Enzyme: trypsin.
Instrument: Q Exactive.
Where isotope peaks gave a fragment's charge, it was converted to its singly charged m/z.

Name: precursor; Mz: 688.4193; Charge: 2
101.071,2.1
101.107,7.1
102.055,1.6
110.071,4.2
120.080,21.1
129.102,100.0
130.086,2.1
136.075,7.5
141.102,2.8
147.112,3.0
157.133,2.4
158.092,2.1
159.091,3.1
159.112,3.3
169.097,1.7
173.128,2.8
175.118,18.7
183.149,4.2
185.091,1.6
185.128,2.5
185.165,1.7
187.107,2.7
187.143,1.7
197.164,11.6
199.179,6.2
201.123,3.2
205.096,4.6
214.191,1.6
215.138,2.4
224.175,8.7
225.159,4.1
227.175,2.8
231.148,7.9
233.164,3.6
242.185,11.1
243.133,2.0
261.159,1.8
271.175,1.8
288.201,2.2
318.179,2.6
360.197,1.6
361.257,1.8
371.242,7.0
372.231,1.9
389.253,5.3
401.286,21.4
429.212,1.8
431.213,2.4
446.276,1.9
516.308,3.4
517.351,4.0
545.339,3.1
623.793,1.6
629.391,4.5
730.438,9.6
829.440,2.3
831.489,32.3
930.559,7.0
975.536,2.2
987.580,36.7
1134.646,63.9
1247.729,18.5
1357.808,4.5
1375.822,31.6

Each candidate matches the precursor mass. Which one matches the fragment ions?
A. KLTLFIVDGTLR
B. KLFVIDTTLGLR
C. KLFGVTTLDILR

KLFGVTTLDILR, candidate C.

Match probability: 0.99
Fragment annotation:
y10 1134.646
y9 987.580
y7 831.489
p 1375.822
y3 401.286
immonium F 120.080
y1 175.118
y11 1247.729
b2 242.185
y6 730.438
b2-H2O 224.175
a1 101.107
y8 930.559
b3-H2O 371.242
int(IL-CO) 199.179
b3 389.253
int(FG) 205.096
y5 629.391
b2-NH3 225.159
a5 517.351
int(LF-CO) 233.164
y4 516.308
int(VT) 201.123
b5 545.339
int(VT-CO) 173.128
int(IL) 227.175
int(LFG) 318.179
int(TTLD) 431.213
int(TL) 215.138
y2 288.201
b9 975.536
y1-NH3 158.092
b4 446.276
b3-NH3 372.231
y2-NH3 271.175
a3 361.257
int(LF) 261.159
int(TL-CO) 187.143
a2 214.191